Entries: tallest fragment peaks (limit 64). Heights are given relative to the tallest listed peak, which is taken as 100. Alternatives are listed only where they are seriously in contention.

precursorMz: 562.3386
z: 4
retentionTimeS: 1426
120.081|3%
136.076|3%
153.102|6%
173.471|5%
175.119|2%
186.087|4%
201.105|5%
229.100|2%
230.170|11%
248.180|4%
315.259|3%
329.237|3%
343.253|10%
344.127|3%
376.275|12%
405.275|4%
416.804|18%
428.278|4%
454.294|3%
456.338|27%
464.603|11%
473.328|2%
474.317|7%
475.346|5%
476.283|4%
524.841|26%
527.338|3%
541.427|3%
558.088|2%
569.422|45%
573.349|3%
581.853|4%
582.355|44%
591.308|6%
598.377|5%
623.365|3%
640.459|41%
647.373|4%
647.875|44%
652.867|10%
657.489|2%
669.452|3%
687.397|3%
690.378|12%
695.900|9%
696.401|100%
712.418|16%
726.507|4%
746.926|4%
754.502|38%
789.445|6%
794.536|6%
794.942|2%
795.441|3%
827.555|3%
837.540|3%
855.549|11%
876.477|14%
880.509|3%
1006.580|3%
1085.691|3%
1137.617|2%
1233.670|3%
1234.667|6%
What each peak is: 186.087 int AN, 201.105 int PM-CO, 229.100 int PM, 230.170 tag ion, 315.259 a1, 343.253 b1, 344.127 int PMD, 376.275 y1, 416.804 y3^2, 456.338 b2, 464.603 y8^3, 474.317 y4^2, 475.346 y2, 524.841 y5^2, 541.427 a3, 558.088 precursor-NH3^4, 569.422 b3, 573.349 y6-H2O^2, 582.355 y6^2, 640.459 b4, 647.875 y7^2, 687.397 y8-H2O^2, 696.401 y8^2, 726.507 a5, 746.926 y9^2, 754.502 b5, 794.942 y10-H2O^2, 795.441 y10-H2O^2 iso1, 827.555 a6, 837.540 b6-H2O, 855.549 b6
Call: [TMT6plex]-ILIANTPMDTDK[TMT6plex]VK[TMT6plex]
How sure: confident
Other contenders: none
Elemental formula: C92[13C]12H179N20[15N]3O28S
Explained intensity: 75%
Cleavages seen: 13 of 13
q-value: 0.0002
Protein's organism: Chaetomium thermophilum
Precursor neutral mass: 2245.325 Da
Order taken from the database: none

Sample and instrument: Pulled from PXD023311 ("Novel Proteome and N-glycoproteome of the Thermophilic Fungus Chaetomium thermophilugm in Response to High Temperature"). The sample was sourced from Thermochaetoides thermophila. Conditions of this sample: strain: CGMCC 3.17990; material: mycelium; medium: CCM medium; time: 3 days growth; temperature: 30, 50 and 55 °C mixed in one TMT set; fraction: 15. For digestion, trypsin was used. Measured on Q Exactive Plus (HCD).